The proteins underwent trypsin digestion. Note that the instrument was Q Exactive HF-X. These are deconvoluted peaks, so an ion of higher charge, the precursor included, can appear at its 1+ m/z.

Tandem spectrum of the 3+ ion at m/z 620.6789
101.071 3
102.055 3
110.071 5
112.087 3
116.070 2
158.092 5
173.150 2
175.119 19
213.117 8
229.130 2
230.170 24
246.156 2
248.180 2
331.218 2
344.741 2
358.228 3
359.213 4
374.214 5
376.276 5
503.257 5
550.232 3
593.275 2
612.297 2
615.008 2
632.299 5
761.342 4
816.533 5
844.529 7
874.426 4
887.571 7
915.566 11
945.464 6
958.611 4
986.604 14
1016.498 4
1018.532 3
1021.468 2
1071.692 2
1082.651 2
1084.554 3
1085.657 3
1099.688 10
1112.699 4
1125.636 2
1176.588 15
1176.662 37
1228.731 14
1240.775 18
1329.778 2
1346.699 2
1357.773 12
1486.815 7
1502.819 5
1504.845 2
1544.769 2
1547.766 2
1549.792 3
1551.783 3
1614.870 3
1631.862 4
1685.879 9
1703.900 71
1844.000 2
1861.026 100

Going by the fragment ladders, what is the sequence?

Precursor m/z = 620.6789, charge = 3+, neutral mass = 1859.015 Da.

From a start of water plus a proton (19.018), the y ions read from the C-terminal end:
y1 175.119: +156.101 = R
y2 246.156: +71.037 = A
y3 374.214: +128.058 = Q
y4 503.257: +129.043 = E
y5 632.299: +129.042 = E
y6 761.342: +129.043 = E
y7 874.426: +113.084 = L/I
y8 945.464: +71.038 = A
y9 1016.498: +71.034 = A
What remains between the final y ion and the whole peptide (MH+)? 843.52 = a stretch that the mass alone does not identify

b ions: N-terminus first, starting mass one proton (1.007):
b1 359.213: +358.206 = E with the terminal +229.16
b3 844.529: +485.316 = perhaps K(+229.16) + Q (order unknown)
b4 915.566: +71.037 = A
b5 986.604: +71.038 = A
b6 1099.688: +113.084 = L/I
b7 1228.731: +129.043 = E
b8 1357.773: +129.042 = E
b9 1486.815: +129.042 = E
b10 1614.870: +128.055 = Q
From the final b ion to the full peptide (MH+, water subtracted): 227.14 = perhaps A + R, or L/I + N, or Q + V (order unknown)

Putting the steps together: (+229.16)-E{485.316}AALEEEQAR. This is not a full sequence. L is written for L/I.

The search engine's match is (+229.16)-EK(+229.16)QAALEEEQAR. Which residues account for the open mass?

- K(+229.16)Q: calculated 485.316, observed 485.316
The peptide's calculated mass is 1859.015 Da.

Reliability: 99%
Annotation: [(175.119, "y1"), (246.156, "y2"), (374.214, "y3"), (503.257, "y4"), (632.299, "y5"), (761.342, "y6"), (874.426, "y7"), (945.464, "y8"), (1016.498, "y9"), (359.213, "b1"), (844.529, "b3"), (915.566, "b4"), (986.604, "b5"), (1099.688, "b6"), (1228.731, "b7"), (1357.773, "b8"), (1486.815, "b9"), (1614.870, "b10"), (158.092, "y1-NH3"), (229.130, "y2-NH3"), (1082.651, "b6-NH3"), (331.218, "a1"), (816.533, "a3"), (887.571, "a4"), (958.611, "a5"), (1071.692, "a6"), (1329.778, "a8"), (615.008, "p-NH3 3+"), (101.071, "imm(Q)"), (102.055, "imm(E)"), (112.087, "imm(R-NH3)"), (230.170, "cleaved tag")]